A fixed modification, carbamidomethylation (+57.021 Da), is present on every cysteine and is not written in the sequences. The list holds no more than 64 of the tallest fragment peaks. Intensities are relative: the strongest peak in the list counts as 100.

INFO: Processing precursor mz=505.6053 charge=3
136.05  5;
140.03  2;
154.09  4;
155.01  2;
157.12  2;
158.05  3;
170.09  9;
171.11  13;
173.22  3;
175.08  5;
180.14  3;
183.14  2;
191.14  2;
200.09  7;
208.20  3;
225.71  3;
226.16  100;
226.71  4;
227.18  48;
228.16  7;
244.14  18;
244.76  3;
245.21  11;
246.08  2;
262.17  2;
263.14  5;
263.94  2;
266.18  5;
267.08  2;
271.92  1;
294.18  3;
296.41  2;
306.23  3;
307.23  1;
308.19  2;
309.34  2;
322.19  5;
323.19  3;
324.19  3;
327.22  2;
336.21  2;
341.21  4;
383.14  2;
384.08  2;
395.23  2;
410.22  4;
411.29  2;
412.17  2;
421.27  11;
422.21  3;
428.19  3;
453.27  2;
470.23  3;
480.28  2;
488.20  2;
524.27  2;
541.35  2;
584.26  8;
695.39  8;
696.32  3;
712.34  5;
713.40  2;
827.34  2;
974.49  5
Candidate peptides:
- NLLSLFDQYVFR 99%
Modified residues: none | Monoisotopic mass: 1513.7929 Da | Bond coverage: 9 of 11 | Protein: Aminopeptidase N (Tery_0295, Q119P9) | Residues: 443-454 | Order taken from the database: N1-L3
Peak annotations: b3^2 at 171.11, y3 at 421.27, y4 at 584.26, y5-17 at 695.39, a2 at 200.09, y5 at 712.34, y7 at 974.49, y1 at 175.08, y2 at 322.19, Y immonium at 136.05, b4-18 at 410.22, b3 at 341.21, b3-17 at 324.19, y5-17 iso1 at 696.32, b4 at 428.19, y3 iso1 at 422.21, y1-17 at 158.05, y6 at 827.34, b5-17 at 524.27, y1-18 at 157.12, y5 iso1 at 713.40, b5 at 541.35

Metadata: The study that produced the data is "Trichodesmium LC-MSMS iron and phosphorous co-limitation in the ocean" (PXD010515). The sample material stems from Trichodesmium erythraeum IMS101. The digestion used trypsin. Mass spectrometer: Orbitrap Fusion. Expect fragment mass errors of up to 0.5 m/z.